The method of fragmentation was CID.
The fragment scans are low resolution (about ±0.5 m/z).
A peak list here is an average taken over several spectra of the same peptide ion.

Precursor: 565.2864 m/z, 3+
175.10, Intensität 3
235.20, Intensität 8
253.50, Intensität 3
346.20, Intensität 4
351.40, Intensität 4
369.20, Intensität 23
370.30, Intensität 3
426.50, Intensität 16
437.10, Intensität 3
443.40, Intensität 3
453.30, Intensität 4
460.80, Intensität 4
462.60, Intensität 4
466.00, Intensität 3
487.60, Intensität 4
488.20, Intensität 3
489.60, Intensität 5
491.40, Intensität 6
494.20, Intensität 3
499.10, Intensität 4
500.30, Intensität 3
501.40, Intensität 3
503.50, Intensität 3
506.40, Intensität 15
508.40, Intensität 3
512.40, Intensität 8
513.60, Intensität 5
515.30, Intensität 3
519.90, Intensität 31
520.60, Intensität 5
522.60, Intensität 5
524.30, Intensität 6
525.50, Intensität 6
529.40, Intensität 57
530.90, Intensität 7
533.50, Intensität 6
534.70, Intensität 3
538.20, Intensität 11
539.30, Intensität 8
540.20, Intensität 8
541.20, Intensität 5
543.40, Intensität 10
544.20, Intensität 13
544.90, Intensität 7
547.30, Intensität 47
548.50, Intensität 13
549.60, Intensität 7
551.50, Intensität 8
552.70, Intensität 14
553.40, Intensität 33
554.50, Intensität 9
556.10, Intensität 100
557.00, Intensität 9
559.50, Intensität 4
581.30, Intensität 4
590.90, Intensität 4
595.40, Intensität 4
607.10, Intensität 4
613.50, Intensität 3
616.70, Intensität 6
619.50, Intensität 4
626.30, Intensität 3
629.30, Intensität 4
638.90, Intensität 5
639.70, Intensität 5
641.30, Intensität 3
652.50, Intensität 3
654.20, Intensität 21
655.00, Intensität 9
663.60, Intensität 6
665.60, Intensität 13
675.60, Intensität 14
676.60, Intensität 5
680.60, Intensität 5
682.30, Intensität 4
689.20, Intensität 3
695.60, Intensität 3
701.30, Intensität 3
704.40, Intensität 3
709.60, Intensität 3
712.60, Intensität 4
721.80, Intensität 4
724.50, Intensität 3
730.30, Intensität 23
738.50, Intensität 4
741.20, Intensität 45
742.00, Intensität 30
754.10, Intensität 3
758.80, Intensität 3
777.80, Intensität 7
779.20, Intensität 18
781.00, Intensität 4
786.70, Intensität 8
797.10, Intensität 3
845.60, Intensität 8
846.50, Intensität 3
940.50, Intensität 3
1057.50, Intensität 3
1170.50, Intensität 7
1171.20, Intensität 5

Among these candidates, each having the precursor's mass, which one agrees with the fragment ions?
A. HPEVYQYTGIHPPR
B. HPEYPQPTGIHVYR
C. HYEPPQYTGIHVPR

A = HPEVYQYTGIHPPR.

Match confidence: high, 99%
Matched peaks: 175.10 = y1, 235.20 = b2, 346.20 = b3-H2O, 369.20 = y3, 370.30 = y3 isotope, 506.40 = y4, 519.90 = y13 3+, 529.40 = b9-H2O 2+, 538.20 = b9 2+, 619.50 = y5, 626.30 = b5, 665.60 = y11 2+, 730.30 = y12 2+, 779.20 = y13 2+, 940.50 = y8